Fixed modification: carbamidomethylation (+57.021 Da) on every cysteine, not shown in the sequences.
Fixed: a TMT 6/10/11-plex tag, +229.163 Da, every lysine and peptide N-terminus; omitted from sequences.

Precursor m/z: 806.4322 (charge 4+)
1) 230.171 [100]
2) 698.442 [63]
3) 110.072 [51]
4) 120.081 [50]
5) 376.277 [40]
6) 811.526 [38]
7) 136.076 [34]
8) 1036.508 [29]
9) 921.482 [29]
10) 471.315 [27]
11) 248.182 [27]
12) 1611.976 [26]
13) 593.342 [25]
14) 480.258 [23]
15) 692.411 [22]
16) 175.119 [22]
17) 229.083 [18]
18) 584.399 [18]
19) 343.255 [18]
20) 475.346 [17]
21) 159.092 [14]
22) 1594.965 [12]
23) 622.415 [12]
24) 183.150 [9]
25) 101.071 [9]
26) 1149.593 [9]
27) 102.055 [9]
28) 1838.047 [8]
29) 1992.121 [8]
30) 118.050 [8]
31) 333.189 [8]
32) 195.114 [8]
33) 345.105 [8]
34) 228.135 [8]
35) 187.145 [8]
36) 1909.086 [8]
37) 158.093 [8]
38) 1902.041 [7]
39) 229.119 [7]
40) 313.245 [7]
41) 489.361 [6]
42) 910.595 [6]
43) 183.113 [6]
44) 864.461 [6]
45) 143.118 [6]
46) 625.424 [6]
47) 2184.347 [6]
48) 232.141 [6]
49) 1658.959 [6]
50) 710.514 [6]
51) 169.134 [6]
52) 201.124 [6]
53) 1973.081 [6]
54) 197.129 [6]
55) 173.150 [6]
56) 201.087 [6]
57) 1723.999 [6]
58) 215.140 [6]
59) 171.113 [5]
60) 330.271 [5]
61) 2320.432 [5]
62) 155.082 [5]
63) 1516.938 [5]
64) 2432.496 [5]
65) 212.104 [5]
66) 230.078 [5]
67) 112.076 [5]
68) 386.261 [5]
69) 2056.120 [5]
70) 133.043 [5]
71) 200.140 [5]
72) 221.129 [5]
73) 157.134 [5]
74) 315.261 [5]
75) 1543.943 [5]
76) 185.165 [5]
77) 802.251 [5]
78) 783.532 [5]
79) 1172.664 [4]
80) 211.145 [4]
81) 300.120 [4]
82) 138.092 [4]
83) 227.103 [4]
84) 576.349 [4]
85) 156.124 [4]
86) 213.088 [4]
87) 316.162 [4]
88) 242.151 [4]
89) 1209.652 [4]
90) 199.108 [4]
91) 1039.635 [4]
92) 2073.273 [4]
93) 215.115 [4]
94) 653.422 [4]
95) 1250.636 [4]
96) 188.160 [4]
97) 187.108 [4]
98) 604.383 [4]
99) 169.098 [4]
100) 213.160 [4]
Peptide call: LQLNIVEM(+15.99)KDENATLDGGDVLFTGR, 99%
Elemental formula: C134[13C]8H234N34[15N]2O46S
Bond coverage: 21 of 24
Protein: N(G),N(G)-dimethylarginine dimethylaminohydrolase 1 (DDAH1, O94760)
Location: 112-136
Taxon: Homo sapiens
Observed mass: 3221.700 Da
Peak annotations:
y1 175.119
y2 232.141
y3 333.189
y4 480.258
y5 593.342
y6 692.411
y8 864.461
y9 921.482
y10 1036.508
y11 1149.593
y12 1250.636
b1 343.255
b2 471.315
b3 584.399
b4 698.442
b5 811.526
b6 910.595
b7 1039.635
b9 1543.943
b10 1658.959
b12 1902.041
b13 1973.081
y1-NH3 158.093
y2-NH3 215.115
y3-NH3 316.162
b10-CH4SO 1594.965
b11-CH4SO 1723.999
b12-CH4SO 1838.047
b13-CH4SO 1909.086
b14-H2O 2056.120
a1 315.261
a5 783.532
internal DGG 230.078
internal DGGD 345.105
imm(Q) 101.071
imm(E) 102.055
imm(F) 120.081
cleaved tag 230.171

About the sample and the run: The sample was sourced from Homo sapiens. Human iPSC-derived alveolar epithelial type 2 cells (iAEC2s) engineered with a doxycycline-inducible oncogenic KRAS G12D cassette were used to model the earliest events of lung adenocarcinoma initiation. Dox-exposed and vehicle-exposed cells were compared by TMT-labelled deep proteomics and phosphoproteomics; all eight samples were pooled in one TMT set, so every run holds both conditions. Conditions of this sample: strain: iPSC line with NKX2-1 GFP and SFTPC tdTomato reporters; material: iPSC-derived alveolar epithelial type 2 cells; genotype: doxycycline-inducible KRAS G12D in AAVS1; extract: whole proteome; tmt mix: doxycycline vs vehicle. The digesting enzyme was trypsin. For these measurements the instrument was Q Exactive HF-X. Fragments with a clear isotope pattern were recalculated as singly charged ions.